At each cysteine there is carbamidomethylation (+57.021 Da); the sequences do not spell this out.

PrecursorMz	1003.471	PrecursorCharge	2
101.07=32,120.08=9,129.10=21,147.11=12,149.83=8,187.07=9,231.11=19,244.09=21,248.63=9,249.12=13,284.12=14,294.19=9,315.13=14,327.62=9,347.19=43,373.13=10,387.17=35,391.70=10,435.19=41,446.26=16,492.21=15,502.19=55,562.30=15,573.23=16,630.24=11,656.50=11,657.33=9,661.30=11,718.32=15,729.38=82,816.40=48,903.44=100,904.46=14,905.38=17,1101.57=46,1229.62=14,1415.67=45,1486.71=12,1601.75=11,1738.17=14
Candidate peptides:
  EFQDAGEQVVSSPADVAEK [almost certain, 99%]
Calculated mass: 2004.9276 Da
Cleavages seen: 9 of 18
Observed mass: 2004.927 Da
Residues whose order the peaks leave open: E1-Q3, D4-E7, P13-D15, A17-E18
What each peak is:
101.07: immonium Q
120.08: immonium F
129.10: y1-H2O
147.11: y1
187.07: internal DA
244.09: internal QD
249.12: a2
284.12: internal PAD
315.13: internal QDA
347.19: y3
373.13: internal DAGE
387.17: b3-H2O
446.26: y4
502.19: b4-H2O
573.23: b5-H2O
630.24: b6-H2O
729.38: y7
816.40: y8
903.44: y9
1101.57: y11
1229.62: y12
1601.75: y16

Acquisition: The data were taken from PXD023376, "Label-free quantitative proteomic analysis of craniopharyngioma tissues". Sample species: Homo sapiens. Label-free proteomic comparison of the two craniopharyngioma subtypes, adamantinomatous (ACP) and papillary (PCP), using frozen tumor tissue. Six ACP and six PCP tumors were each analysed by single-run LC-MS/MS to find subtype-associated protein changes. The sample: material: tumor tissue; clinical group: adamantinomatous craniopharyngioma. The protease here was trypsin. These are HCD spectra acquired on Q Exactive Plus.